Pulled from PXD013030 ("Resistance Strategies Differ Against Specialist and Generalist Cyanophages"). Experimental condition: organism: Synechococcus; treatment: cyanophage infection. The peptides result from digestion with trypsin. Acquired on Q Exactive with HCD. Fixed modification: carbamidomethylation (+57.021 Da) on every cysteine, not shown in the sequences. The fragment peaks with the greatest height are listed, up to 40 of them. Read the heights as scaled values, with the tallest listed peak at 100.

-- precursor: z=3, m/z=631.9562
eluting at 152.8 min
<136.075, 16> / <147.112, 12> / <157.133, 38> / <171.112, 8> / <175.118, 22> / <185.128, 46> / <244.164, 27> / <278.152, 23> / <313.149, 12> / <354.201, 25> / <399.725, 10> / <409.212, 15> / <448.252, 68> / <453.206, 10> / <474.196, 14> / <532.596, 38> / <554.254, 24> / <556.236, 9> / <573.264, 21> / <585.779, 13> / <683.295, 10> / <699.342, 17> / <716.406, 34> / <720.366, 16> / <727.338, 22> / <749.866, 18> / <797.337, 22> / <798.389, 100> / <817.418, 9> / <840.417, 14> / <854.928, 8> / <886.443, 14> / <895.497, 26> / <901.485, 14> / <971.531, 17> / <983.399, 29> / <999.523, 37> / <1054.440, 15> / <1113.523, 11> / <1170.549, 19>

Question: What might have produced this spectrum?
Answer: NPDFVPGIAGENETYDR - 99%

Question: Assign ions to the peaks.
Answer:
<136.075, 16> [Imm-Y] / <147.112, 12> [unknown] / <157.133, 38> [unknown] / <171.112, 8> [unknown] / <175.118, 22> [y1+] / <185.128, 46> [unknown] / <244.164, 27> [unknown] / <278.152, 23> [unknown] / <313.149, 12> [unknown] / <354.201, 25> [unknown] / <399.725, 10> [unknown] / <409.212, 15> [unknown] / <448.252, 68> [unknown] / <453.206, 10> [y3+] / <474.196, 14> [b4+] / <532.596, 38> [unknown] / <554.254, 24> [y4+] / <556.236, 9> [b5-NH3+] / <573.264, 21> [b5+] / <585.779, 13> [unknown] / <683.295, 10> [y5+] / <699.342, 17> [a7+] / <716.406, 34> [unknown] / <720.366, 16> [unknown] / <727.338, 22> [b7+] / <749.866, 18> [unknown] / <797.337, 22> [y6+] / <798.389, 100> [unknown] / <817.418, 9> [unknown] / <840.417, 14> [b8+] / <854.928, 8> [unknown] / <886.443, 14> [unknown] / <895.497, 26> [unknown] / <901.485, 14> [unknown] / <971.531, 17> [unknown] / <983.399, 29> [y8+] / <999.523, 37> [unknown] / <1054.440, 15> [y9+] / <1113.523, 11> [unknown] / <1170.549, 19> [unknown]

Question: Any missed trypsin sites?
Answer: None present.